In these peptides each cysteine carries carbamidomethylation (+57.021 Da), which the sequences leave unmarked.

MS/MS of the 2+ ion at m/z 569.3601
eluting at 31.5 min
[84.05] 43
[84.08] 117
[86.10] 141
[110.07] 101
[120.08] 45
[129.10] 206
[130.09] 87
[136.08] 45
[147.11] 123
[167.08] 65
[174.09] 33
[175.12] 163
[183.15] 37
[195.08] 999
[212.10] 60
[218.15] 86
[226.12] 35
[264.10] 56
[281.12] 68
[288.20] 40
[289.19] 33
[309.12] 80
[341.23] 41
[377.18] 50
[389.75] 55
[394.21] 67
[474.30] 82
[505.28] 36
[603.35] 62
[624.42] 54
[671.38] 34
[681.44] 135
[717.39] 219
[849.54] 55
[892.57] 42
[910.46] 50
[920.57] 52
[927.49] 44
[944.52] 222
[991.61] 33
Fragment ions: 129.10 [y1-H2O], 86.10 [L/I immonium], 681.44 [b7], 147.11 [y1], 84.08 [K-NH3 immonium], 130.09 [y1-NH3], 218.15 [y2], 849.54 [b9], 389.75 [b8 2+], 624.42 [b6], 920.57 [b10], 892.57 [a10], 341.23 [b3], 226.12 [internal GPA], 991.61 [b11], 289.19 [y3]
Candidate: RLAALVGPAAAK [high]
Monoisotopic mass: 1136.7030 Da
Intensity explained: 32%
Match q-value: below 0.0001
Measured neutral mass: 1136.706 Da
Order taken from the database: R1-A3, A4-V6

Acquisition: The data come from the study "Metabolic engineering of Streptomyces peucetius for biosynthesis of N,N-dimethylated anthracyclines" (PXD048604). Species sampled: Streptomyces peucetius subsp. caesius. Proteolysis: trypsin. Instrument: Q Exactive HF; fragmentation: HCD.